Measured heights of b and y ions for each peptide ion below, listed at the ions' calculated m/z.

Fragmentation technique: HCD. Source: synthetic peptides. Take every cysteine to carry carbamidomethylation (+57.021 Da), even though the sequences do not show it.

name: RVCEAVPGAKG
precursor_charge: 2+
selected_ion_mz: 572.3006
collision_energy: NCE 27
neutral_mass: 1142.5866
| Ion m/z | abundance [%] | label |
| ---: | ---: | ---: |
| 204.134 | 20 | y2 |
| 275.171 | 4 | y3 |
| 358.181 | 1 | b6++ |
| 429.246 | 55 | y5 |
| 435.219 | 1 | b8++ |
| 528.314 | 2 | y6 |
| 534.785 | 1 | b10++ |
| 545.250 | 3 | b4 |
| 599.351 | 2 | y7 |
| 616.287 | 7 | b5 |
| 715.356 | 100 | b6 |
| 869.430 | 12 | b8 |
| 940.467 | 54 | b9 |

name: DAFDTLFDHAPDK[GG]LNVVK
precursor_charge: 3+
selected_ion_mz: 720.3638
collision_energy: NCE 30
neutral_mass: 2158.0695
| Ion m/z | abundance [%] | label |
| ---: | ---: | ---: |
| 147.113 | 10 | y1 |
| 187.071 | 44 | b2 |
| 246.181 | 14 | y2 |
| 334.140 | 11 | b3 |
| 345.250 | 4 | y3 |
| 449.167 | 7 | b4 |
| 459.293 | 8 | y4 |
| 513.801 | 8 | y8++ |
| 549.319 | 3 | y9++ |
| 550.214 | 7 | b5 |
| 572.377 | 5 | y5 |
| 617.849 | 22 | y10++ |
| 663.298 | 1 | b6 |
| 675.362 | 16 | y11++ |
| 748.896 | 55 | y12++ |
| 805.438 | 40 | y13++ |
| 814.515 | 9 | y6 |
| 855.962 | 73 | y14++ |
| 913.476 | 100 | y15++ |
| 929.541 | 1 | y7 |
| 987.010 | 57 | y16++ |
| 1026.594 | 45 | y8 |
| 1097.631 | 16 | y9 |
| 1133.490 | 1 | b10 |
| 1234.690 | 4 | y10 |
| 1349.717 | 4 | y11 |
| 1496.786 | 1 | y12 |

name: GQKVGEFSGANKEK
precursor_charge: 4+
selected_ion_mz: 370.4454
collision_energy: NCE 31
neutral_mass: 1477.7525
| Ion m/z | abundance [%] | label |
| ---: | ---: | ---: |
| 147.113 | 44 | y1 |
| 186.087 | 22 | b2 |
| 259.650 | 5 | y4++ |
| 276.155 | 16 | y2 |
| 295.169 | 14 | y5++ |
| 314.182 | 7 | b3 |
| 323.680 | 55 | y6++ |
| 367.196 | 100 | y7++ |
| 404.250 | 24 | y3 |
| 413.251 | 13 | b4 |
| 440.730 | 43 | y8++ |
| 470.272 | 6 | b5 |
| 505.251 | 6 | y9++ |
| 518.293 | 40 | y4 |
| 533.762 | 16 | y10++ |
| 583.296 | 15 | y11++ |
| 589.330 | 29 | y5 |
| 599.315 | 15 | b6 |
| 646.352 | 81 | y6 |
| 647.344 | 20 | y12++ |
| 733.384 | 67 | y7 |
| 880.452 | 9 | y8 |

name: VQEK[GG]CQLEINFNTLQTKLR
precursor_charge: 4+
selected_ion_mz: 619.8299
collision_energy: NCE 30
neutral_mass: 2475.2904
| Ion m/z | abundance [%] | label |
| ---: | ---: | ---: |
| 175.119 | 21 | y1 |
| 228.134 | 63 | b2 |
| 288.203 | 14 | y2 |
| 300.161 | 8 | b4++ |
| 323.206 | 4 | y5++ |
| 357.177 | 21 | b3 |
| 379.748 | 6 | y6++ |
| 380.176 | 4 | b5++ |
| 416.298 | 10 | y3 |
| 430.272 | 7 | y7++ |
| 444.206 | 10 | b6++ |
| 487.293 | 15 | y8++ |
| 500.748 | 10 | b7++ |
| 517.346 | 21 | y4 |
| 560.827 | 55 | y9++ |
| 565.269 | 8 | b8++ |
| 599.315 | 8 | b4 |
| 617.849 | 96 | y10++ |
| 645.404 | 39 | y5 |
| 674.391 | 100 | y11++ |
| 707.381 | 21 | y16+++ |
| 738.912 | 89 | y12++ |
| 750.395 | 13 | y17+++ |
| 758.488 | 26 | y6 |
| 759.345 | 9 | b5 |
| 795.454 | 38 | y13++ |
| 859.536 | 24 | y7 |
| 887.404 | 15 | b6 |
| 939.499 | 25 | y15++ |
| 973.579 | 34 | y8 |
| 1000.488 | 9 | b7 |
| 1120.647 | 12 | y9 |
| 1234.690 | 10 | y10 |

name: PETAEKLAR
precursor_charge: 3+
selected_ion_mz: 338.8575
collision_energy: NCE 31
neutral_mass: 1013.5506
| Ion m/z | abundance [%] | label |
| ---: | ---: | ---: |
| 175.119 | 38 | y1 |
| 180.124 | 3 | y3++ |
| 227.103 | 24 | b2 |
| 244.171 | 6 | y4++ |
| 246.156 | 65 | y2 |
| 308.692 | 3 | y5++ |
| 328.150 | 24 | b3 |
| 344.211 | 15 | y6++ |
| 359.240 | 100 | y3 |
| 394.735 | 18 | y7++ |
| 399.187 | 11 | b4 |
| 459.256 | 8 | y8++ |
| 487.335 | 39 | y4 |
| 528.230 | 5 | b5 |
| 616.378 | 22 | y5 |
| 656.325 | 1 | b6 |
| 687.415 | 17 | y6 |
| 788.462 | 3 | y7 |

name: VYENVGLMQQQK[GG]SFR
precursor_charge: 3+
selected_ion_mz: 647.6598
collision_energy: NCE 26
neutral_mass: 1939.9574
| Ion m/z | abundance [%] | label |
| ---: | ---: | ---: |
| 175.119 | 29 | y1 |
| 263.139 | 59 | b2 |
| 322.187 | 17 | y2 |
| 390.212 | 15 | y5++ |
| 392.182 | 13 | b3 |
| 409.219 | 32 | y3 |
| 506.225 | 16 | b4 |
| 518.270 | 16 | y7++ |
| 583.790 | 38 | y8++ |
| 605.293 | 19 | b5 |
| 640.332 | 17 | y9++ |
| 651.357 | 24 | y4 |
| 668.843 | 100 | y10++ |
| 718.377 | 44 | y11++ |
| 775.398 | 47 | b7 |
| 779.416 | 30 | y5 |
| 839.920 | 80 | y13++ |
| 907.474 | 41 | y6 |
| 921.452 | 32 | y14++ |
| 1035.533 | 49 | y7 |
| 1166.573 | 27 | y8 |
| 1336.679 | 20 | y10 |

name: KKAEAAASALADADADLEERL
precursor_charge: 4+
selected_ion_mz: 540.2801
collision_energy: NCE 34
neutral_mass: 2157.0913
| Ion m/z | abundance [%] | label |
| ---: | ---: | ---: |
| 129.102 | 49 | b2++ |
| 132.102 | 26 | y1 |
| 257.197 | 3 | b2 |
| 288.203 | 12 | y2 |
| 328.234 | 3 | b3 |
| 330.190 | 9 | y5++ |
| 335.698 | 3 | b7++ |
| 338.198 | 3 | b11+++ |
| 376.540 | 1 | b12+++ |
| 379.214 | 7 | b8++ |
| 400.219 | 3 | b13+++ |
| 414.732 | 26 | b9++ |
| 417.246 | 60 | y3 |
| 457.277 | 14 | b4 |
| 471.274 | 31 | b10++ |
| 506.793 | 17 | b11++ |
| 546.288 | 100 | y4 |
| 564.306 | 51 | b12++ |
| 599.351 | 13 | b6 |
| 599.825 | 8 | b13++ |
| 657.338 | 34 | b14++ |
| 659.372 | 48 | y5 |
| 670.388 | 14 | b7 |
| 692.857 | 4 | b15++ |
| 750.370 | 16 | b16++ |
| 757.420 | 9 | b8 |
| 774.399 | 49 | y6 |
| 828.457 | 22 | b9 |
| 845.436 | 18 | y7 |
| 941.541 | 8 | b10 |
| 960.463 | 12 | y8 |
| 1012.579 | 4 | b11 |
| 1031.500 | 4 | y9 |
| 1146.527 | 2 | y10 |
| 1217.564 | 2 | y11 |

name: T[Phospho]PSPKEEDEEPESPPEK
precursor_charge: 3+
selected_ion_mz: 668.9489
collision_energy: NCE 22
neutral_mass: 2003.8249
| Ion m/z | abundance [%] | label |
| ---: | ---: | ---: |
| 147.113 | 3 | y1 |
| 279.074 | 3 | b2 |
| 373.208 | 3 | y3 |
| 392.198 | 100 | y7++ |
| 425.173 | 2 | b7++ |
| 456.719 | 5 | y8++ |
| 470.261 | 11 | y4 |
| 482.687 | 2 | b8++ |
| 521.240 | 3 | y9++ |
| 547.208 | 5 | b9++ |
| 557.293 | 7 | y5 |
| 611.729 | 30 | b10++ |
| 686.336 | 4 | y6 |
| 768.293 | 2 | b13++ |
| 783.388 | 77 | y7 |
| 820.370 | 7 | y14++ |
| 863.886 | 4 | y15++ |
| 912.431 | 6 | y8 |
| 929.867 | 3 | b16++ |
| 1041.474 | 3 | y9 |
| 1093.409 | 8 | b9 |
| 1222.451 | 27 | b10 |

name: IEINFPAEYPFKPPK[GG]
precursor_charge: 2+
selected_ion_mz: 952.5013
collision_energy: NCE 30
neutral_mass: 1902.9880
| Ion m/z | abundance [%] | label |
| ---: | ---: | ---: |
| 243.134 | 28 | b2 |
| 261.156 | 3 | y1 |
| 356.218 | 8 | b3 |
| 358.208 | 10 | y2 |
| 455.261 | 100 | y3 |
| 470.261 | 16 | b4 |
| 583.356 | 11 | y4 |
| 617.329 | 16 | b5 |
| 644.340 | 12 | y10++ |
| 714.382 | 2 | b6 |
| 717.874 | 8 | y11++ |
| 730.425 | 2 | y5 |
| 827.477 | 41 | y6 |
| 895.959 | 2 | y14++ |
| 914.462 | 2 | b8 |
| 990.541 | 20 | y7 |
| 1077.525 | 5 | b9 |
| 1119.583 | 7 | y8 |
| 1190.620 | 8 | y9 |
| 1287.673 | 70 | y10 |
| 1434.742 | 6 | y11 |
| 1548.785 | 5 | y12 |